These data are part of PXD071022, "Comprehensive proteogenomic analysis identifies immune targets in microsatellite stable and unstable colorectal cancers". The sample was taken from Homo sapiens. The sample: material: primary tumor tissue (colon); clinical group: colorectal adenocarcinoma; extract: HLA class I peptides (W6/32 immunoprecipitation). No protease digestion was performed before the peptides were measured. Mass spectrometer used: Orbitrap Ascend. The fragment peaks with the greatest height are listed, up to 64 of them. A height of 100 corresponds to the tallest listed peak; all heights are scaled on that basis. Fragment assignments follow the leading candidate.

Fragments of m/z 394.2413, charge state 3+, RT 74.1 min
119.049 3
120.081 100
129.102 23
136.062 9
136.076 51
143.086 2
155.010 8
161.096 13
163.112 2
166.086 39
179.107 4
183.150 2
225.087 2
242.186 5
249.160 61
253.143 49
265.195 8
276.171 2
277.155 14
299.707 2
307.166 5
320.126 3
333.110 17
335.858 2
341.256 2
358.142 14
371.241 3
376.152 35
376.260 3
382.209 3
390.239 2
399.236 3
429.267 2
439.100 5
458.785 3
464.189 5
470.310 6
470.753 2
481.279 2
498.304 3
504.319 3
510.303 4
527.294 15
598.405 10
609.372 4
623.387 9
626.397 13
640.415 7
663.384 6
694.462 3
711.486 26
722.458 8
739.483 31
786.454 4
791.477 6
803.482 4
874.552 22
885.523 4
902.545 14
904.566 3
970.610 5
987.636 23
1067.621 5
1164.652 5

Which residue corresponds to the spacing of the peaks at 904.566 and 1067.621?
Measured gap 163.055 versus residue mass 163.063: a match to tyrosine (Y).

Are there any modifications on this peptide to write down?
None to report.

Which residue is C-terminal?
F, phenylalanine.

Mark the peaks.
- y(1) +F, 166.086
- y(6), 663.384
- y(7) +K, 791.477
- y(8) +L, 904.566
- y(9) +Y, 1067.621
- b(2) +LY, 277.155
- b(3) +L, 390.239
- b(8)²⁺, 458.785
- a(2), 249.160
- int(LKV), 341.256
- int(VKGN), 399.236
- int(YLKV), 504.319
- imm. F, 120.081
- imm. Y, 136.076

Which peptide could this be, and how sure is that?
#1 LYLKVKGNVF (confidence 0.99)

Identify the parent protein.
Large ribosomal subunit protein eL19 (RPL19, P84098), residues 123 to 132.

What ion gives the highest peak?
The peak at m/z 120.081 is imm. F: the immonium ion of phenylalanine.

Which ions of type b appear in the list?
b2, b3 and b8.

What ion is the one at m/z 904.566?
Ion: y(8). m/z: 904.566. Corresponds to the last 8 residues (LKVKGNVF), charge 1+.